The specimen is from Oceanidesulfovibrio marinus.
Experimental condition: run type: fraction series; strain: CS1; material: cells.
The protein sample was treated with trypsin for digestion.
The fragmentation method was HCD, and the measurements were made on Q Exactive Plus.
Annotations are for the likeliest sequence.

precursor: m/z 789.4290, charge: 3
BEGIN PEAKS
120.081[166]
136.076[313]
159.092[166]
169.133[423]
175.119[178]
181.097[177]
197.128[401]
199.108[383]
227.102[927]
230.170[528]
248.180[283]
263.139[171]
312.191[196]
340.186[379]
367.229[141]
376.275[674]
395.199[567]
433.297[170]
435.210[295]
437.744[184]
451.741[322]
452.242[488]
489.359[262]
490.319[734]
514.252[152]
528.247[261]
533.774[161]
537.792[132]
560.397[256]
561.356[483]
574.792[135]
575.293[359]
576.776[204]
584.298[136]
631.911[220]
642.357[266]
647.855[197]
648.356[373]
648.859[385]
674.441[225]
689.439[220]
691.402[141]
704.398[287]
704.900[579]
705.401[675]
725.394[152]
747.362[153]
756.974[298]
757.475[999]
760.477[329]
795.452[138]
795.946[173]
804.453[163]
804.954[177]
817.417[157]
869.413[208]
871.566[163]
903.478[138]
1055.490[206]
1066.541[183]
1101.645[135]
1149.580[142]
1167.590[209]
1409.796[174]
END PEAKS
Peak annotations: 376.275: y1 +K[TMT6plex], 489.359: y2 +L, 560.397: y3 +A, 689.439: y4 +E, 760.477: y5 +A, 1101.645: y9, 869.413: b5, 435.210: b5^2, 1055.490: b6 +W, 528.247: b6^2, 576.776: b7^2 +P, 747.362: b11^2, 804.954: y13-H2O^2, 159.092: imm W, 230.170: intact tag
ID: [TMT6plex]-NVHC[Carbamidomethyl]EWPLGNGLAEALK[TMT6plex]
Confidence: high, 99%
Modified residues: a TMT 6/10/11-plex tag on the N-terminus, carbamidomethylation on C4 and a TMT 6/10/11-plex tag on K17
Calculated monoisotopic mass: 2365.2618 Da
Explained intensity: 22%
Backbone bonds with an ion: 10 of 16
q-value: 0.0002
From protein: Gfo/Idh/MocA family oxidoreductase (E8L03_03140, A0ABX6NBL5)
Taxon: Oceanidesulfovibrio marinus
Precursor neutral mass: 2365.265 Da